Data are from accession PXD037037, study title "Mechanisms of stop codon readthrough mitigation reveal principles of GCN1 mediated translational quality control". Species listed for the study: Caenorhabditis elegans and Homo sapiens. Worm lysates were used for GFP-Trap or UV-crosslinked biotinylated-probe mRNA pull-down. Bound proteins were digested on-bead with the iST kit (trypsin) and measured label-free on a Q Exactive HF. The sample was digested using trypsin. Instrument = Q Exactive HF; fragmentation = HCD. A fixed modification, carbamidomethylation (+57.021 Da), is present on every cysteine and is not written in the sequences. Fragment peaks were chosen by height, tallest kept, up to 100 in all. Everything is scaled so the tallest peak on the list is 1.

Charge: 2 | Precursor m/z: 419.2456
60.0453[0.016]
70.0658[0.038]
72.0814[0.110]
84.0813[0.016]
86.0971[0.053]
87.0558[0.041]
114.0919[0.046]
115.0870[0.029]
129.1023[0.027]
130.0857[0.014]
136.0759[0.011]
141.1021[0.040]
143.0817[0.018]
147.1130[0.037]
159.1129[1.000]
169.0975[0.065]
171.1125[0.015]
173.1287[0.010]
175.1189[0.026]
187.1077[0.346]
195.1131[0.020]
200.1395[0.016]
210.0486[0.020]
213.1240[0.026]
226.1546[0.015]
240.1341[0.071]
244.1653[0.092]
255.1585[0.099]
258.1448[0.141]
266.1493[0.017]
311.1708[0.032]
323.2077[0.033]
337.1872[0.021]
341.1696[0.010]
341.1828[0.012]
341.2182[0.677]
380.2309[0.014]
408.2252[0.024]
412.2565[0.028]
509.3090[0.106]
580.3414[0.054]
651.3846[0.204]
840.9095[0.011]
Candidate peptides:
1. SVAAPAPPK | very high
Calculated mass: 836.4756 Da
Error: +1.2 ppm
Bond coverage: 7 of 8
From protein: NADH-ubiquinone oxidoreductase 75 kDa subunit, mitochondrial (nuo-5, Q9N4Y8)
Neutral mass: 836.477 Da
Peptide ends: one end was not made by the enzyme
Residues the ladder does not order: S1-V2
Marked peaks:
mz,ion
60.0453,a1
70.0658,imm P
72.0814,imm V
84.0813,imm K-NH3
115.0870,int(AA-CO)
129.1023,y1-H2O
130.0857,y1-NH3
143.0817,int(AA)
147.1130,y1
159.1129,a2
169.0975,b2-H2O
171.1125,int(VA)
187.1077,b2
195.1131,int(PP)
226.1546,y2-H2O
240.1341,b3-H2O
244.1653,y2
255.1585,y5^2+
258.1448,b3
266.1493,int(PAP)
311.1708,b4-H2O
323.2077,y3-H2O
337.1872,int(APAP)
341.2182,y3
408.2252,b5-H2O
412.2565,y4
509.3090,y5
580.3414,y6
651.3846,y7